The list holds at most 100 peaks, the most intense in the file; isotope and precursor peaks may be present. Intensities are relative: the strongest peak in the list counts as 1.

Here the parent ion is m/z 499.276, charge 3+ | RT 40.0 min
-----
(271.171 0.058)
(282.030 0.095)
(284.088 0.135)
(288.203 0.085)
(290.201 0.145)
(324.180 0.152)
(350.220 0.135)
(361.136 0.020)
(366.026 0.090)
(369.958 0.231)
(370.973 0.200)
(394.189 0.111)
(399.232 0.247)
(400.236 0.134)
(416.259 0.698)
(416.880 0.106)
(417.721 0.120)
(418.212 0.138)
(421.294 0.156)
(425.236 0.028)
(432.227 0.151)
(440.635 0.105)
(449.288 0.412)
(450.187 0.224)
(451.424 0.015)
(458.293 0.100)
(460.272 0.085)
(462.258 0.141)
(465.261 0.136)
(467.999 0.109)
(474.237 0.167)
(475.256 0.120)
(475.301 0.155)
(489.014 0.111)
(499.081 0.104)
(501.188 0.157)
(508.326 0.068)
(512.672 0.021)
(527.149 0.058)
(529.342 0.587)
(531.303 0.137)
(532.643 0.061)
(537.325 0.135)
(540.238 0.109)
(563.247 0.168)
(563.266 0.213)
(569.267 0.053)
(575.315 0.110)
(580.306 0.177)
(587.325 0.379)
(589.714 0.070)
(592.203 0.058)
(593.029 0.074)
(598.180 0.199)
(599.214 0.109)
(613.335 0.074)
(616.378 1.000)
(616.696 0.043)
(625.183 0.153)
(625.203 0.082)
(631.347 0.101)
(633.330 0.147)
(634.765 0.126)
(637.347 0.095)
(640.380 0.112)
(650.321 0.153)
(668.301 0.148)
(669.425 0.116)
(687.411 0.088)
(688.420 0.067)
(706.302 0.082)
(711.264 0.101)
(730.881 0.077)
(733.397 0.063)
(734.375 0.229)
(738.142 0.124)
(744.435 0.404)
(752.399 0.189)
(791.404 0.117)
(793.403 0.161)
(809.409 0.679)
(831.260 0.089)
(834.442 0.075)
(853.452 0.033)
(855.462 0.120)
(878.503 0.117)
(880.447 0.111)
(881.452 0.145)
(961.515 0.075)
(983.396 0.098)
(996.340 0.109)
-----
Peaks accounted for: 288.203 -> y2, 416.259 -> y3, 529.342 -> y4, 616.378 -> y5, 687.411 -> y6, 744.435 -> y7, 350.220 -> b3, 449.288 -> b4, 752.399 -> b7, 809.409 -> b8, 880.447 -> b9, 271.171 -> y2-NH3, 399.232 -> y3-NH3, 855.462 -> y8-H2O, 633.330 -> y12-H2O 2+, 734.375 -> b7-H2O, 791.404 -> b8-H2O, 421.294 -> a4, 361.136 -> internal-SSEG, 400.236 -> y3-NH3 isotope, 688.420 -> y6 isotope
Sequences that fit:
#1 LVHVSSEGASLQLR: very strong
Modified residues: none | Molecular formula: C64H110N20O21 | Calculated mass: 1494.8154 Da | Share of listed intensity explained: 41% | Backbone bonds with an ion: 8 of 13 | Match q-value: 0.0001 | Taxon: Bos taurus | Order not shown by the fragments: L1-H3, S5-E7, L13-R14

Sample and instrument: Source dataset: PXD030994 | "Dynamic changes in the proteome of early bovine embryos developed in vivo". Sample species: Bos taurus. The study follows proteome changes across preimplantation development of bovine embryos produced in vivo in superovulated, inseminated donor cows. Pools of embryos at successive stages (8-12 cell, morula, compact morula, blastocyst in these runs) were compared by label-free spectral counting, with pairwise comparisons between consecutive stages. Experimental condition: strain: Holstein (donor dams); material: pooled embryos; setting: developed in vivo; time: blastocyst. Enzyme: trypsin. Mass spectrometer used: timsTOF Pro.